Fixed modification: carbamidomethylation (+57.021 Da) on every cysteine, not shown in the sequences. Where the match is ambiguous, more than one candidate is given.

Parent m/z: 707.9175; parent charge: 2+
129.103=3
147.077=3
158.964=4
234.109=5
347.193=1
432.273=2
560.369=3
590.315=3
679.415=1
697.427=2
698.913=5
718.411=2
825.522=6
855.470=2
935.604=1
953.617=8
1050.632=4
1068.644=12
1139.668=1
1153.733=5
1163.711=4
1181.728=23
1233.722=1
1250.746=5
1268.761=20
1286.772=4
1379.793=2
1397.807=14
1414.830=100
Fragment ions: 147.077 (y1) | 234.109 (y2) | 347.193 (y3) | 590.315 (y5) | 718.411 (y6) | 855.470 (y7) | 1139.668 (y9) | 432.273 (b3) | 560.369 (b4) | 697.427 (b5) | 825.522 (b6) | 953.617 (b7) | 1068.644 (b8) | 1181.728 (b9) | 1268.761 (b10) | 679.415 (b5-H2O) | 935.604 (b7-H2O) | 1050.632 (b8-H2O) | 1163.711 (b9-H2O) | 1250.746 (b10-H2O) | 1153.733 (a9) | 698.913 (precursor-H2O++) | 1414.830 (precursor)
Candidates, best first:
1. FKRKHKKDISQ [99%]
Modifications: none | Monoisotopic mass: 1413.8205 Da | Bond coverage: 9 of 10 | Order not fixed by the main ion series: F1-K2

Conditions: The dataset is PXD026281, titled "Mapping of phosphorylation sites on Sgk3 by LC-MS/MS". The sample material stems from Homo sapiens. The study maps phosphorylation sites on recombinant human Sgk3 kinase purified from two expression hosts, insect Sf9 cells and human HEK 293T cells, to check stimulation loop, turn motif and hydrophobic motif phosphorylation. Each purified protein was digested with GluC and analysed by LC-MS/MS. Sample details: strain: HEK 293T cells (expression host); material: purified recombinant Sgk3 protein; extract: GluC digest. Cleavage enzyme: Glu-C. Spectrometer: Q Exactive. The peak lists were processed by MaxQuant, which moves fragments of known charge to their 1+ m/z.